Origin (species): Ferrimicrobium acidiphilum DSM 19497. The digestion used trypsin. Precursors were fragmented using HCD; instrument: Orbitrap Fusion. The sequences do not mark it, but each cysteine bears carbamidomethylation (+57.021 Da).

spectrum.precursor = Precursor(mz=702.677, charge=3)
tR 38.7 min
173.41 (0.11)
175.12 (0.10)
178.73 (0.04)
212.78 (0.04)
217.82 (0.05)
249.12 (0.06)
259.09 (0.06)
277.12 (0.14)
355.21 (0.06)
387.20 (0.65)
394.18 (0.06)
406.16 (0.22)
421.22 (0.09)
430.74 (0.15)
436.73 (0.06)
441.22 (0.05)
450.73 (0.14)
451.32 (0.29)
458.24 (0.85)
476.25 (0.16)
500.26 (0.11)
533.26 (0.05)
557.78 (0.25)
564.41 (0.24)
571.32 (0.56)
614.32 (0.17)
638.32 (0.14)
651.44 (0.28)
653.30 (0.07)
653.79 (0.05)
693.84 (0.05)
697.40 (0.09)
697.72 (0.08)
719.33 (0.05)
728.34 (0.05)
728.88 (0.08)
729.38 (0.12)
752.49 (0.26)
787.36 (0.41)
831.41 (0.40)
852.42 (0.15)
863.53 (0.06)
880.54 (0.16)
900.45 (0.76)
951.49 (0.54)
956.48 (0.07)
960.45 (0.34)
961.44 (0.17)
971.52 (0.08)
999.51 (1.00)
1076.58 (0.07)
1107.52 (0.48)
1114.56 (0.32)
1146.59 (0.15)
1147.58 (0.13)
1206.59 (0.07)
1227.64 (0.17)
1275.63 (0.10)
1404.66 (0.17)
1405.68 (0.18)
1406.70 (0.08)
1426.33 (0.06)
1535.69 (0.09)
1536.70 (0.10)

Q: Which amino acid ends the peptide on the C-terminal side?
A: That is arginine (R).

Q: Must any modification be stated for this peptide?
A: No modifications to list.

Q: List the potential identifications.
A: {"VRESGEELVFEEMLAPDR": "secure"}

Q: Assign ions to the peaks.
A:
y1+ 175.12
internal-FE-CO 249.12
internal-EE 259.09
internal-FE 277.12
y3+ 387.20
b7++ 394.18
internal-FEE 406.16
b8++ 450.73
y4+ 458.24
b9++ 500.26
y5+ 571.32
b11++ 638.32
b12-H2O++ 693.84
b7+ 787.36
y7+ 831.41
b8+ 900.45
y8+ 960.45
a9+ 971.52
b9+ 999.51
y9+ 1107.52
b10+ 1146.59
y10+ 1206.59
b11+ 1275.63